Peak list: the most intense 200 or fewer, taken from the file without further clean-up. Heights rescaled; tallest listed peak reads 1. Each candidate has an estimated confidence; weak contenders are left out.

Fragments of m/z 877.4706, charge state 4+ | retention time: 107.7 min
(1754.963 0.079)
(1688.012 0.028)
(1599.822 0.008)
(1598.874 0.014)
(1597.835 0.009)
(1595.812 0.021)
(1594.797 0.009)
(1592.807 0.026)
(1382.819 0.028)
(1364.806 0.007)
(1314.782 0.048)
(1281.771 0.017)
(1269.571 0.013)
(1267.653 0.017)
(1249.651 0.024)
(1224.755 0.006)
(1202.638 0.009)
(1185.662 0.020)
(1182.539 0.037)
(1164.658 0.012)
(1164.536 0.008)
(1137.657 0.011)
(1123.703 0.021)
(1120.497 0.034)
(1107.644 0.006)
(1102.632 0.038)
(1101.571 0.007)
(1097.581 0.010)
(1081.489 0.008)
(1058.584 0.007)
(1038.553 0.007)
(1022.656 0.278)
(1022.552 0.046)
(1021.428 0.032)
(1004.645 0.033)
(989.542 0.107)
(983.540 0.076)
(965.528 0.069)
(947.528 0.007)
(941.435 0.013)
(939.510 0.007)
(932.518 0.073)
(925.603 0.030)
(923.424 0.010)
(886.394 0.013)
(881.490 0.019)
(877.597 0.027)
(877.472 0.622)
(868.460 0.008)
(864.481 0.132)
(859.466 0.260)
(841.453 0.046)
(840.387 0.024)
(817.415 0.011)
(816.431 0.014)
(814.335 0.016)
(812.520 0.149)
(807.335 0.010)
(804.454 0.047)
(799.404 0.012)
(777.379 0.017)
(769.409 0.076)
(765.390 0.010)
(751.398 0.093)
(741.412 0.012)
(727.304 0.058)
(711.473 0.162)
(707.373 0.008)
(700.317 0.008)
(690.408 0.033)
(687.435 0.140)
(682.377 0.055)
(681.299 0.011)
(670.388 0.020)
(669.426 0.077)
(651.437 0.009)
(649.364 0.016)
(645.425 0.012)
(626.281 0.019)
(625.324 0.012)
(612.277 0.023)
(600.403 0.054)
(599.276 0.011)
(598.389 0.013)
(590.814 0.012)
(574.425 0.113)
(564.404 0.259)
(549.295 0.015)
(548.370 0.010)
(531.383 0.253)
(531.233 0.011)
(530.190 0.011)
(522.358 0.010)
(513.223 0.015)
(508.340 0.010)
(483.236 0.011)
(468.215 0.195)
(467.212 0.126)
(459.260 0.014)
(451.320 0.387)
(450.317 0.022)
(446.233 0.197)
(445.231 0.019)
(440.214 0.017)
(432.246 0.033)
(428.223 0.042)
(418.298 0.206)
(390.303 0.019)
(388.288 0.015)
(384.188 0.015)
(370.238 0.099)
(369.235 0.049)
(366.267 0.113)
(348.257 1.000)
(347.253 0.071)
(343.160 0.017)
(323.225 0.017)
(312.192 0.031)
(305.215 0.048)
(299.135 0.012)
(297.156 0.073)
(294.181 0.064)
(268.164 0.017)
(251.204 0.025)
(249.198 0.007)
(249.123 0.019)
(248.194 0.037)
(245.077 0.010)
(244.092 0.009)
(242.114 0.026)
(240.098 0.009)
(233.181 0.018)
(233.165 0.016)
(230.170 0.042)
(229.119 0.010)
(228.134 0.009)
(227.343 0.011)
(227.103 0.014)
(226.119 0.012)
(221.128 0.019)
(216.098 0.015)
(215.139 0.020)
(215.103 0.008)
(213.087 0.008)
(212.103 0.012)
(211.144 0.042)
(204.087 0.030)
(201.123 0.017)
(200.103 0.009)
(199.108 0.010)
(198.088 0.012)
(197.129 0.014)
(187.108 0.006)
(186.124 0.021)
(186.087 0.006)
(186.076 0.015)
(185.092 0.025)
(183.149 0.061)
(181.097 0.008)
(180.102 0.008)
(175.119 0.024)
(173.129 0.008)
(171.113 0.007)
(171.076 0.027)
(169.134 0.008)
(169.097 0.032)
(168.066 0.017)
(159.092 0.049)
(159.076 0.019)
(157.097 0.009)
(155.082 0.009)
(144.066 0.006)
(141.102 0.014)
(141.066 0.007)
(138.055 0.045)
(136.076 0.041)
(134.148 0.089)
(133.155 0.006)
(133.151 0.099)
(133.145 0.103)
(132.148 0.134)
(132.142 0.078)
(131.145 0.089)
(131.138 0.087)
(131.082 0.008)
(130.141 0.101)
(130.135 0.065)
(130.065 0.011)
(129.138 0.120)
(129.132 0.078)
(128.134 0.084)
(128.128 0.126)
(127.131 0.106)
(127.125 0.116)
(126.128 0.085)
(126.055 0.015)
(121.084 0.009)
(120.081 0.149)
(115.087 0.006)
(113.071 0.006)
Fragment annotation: 451.32 y(1) +K(tmtpro), 564.40 y(2) +I, 711.47 y(3) +F, 812.52 y(4) +T, 925.60 y(5) +L, 1022.66 y(6) +P, 1123.70 y(7) +T, 1224.76 y(8) +T, 1281.77 y(9) +G, 1382.82 y(10) +T, 418.30 b(1) +(tmtpro)-L, 531.38 b(2) +L, 682.38 b(3) +C(triox), 769.41 b(4) +S, 983.54 b(6) +IT, 1097.58 b(8) +GG, 1004.65 y(6)-H2O, 1364.81 y(10)-H2O, 751.40 b(4)-H2O, 864.48 b(5)-H2O, 965.53 b(6)-H2O, 1022.55 b(7)-H2O, 1267.65 b(10)-H2O, 390.30 a(1), 741.41 a(4), 877.47 p++++, 198.09 internal TGG-H2O, 216.10 internal TGG, 294.18 internal TPL-H2O, 297.16 internal PAQ, 312.19 internal TPL, 343.16 internal GTSP, 384.19 internal SPAQ, 459.26 internal PLTF, 483.24 internal PAQW, 612.28 internal PAQWE, 727.30 internal PAQWED, 120.08 imm(F), 159.09 imm(W), 305.22 cleaved tag, 126.13 tag reporter, 127.13 tag reporter, 127.13 tag reporter, 128.13 tag reporter, 128.13 tag reporter, 129.13 tag reporter, 129.14 tag reporter, 130.14 tag reporter, 130.14 tag reporter, 131.14 tag reporter, 131.15 tag reporter, 132.14 tag reporter, 132.15 tag reporter, 133.15 tag reporter, 133.15 tag reporter, 133.16 tag reporter, 134.15 tag reporter, 121.08 imm(F) isotope
Likeliest peptide: (tmtpro)-LLC(triox)SITGGTSPAQWEDITGTTPLTFIK(tmtpro)
ID confidence: 90%
Mods: a TMTpro tag on the N-terminus, trioxidation on C3 and a TMTpro tag on K27
Calculated monoisotopic mass: 3505.8511 Da
Error: +0.6 ppm
Share of listed intensity explained: 52%
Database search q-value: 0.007
Species: Rattus norvegicus

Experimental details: The biological source of the sample is Rattus norvegicus. Sample conditions: material: hippocampus; time: young adult (8 weeks old at start); tmt mix: ethanol gavage and water gavage rats; fraction: 14. Digested with trypsin. Instrument: Q Exactive HF.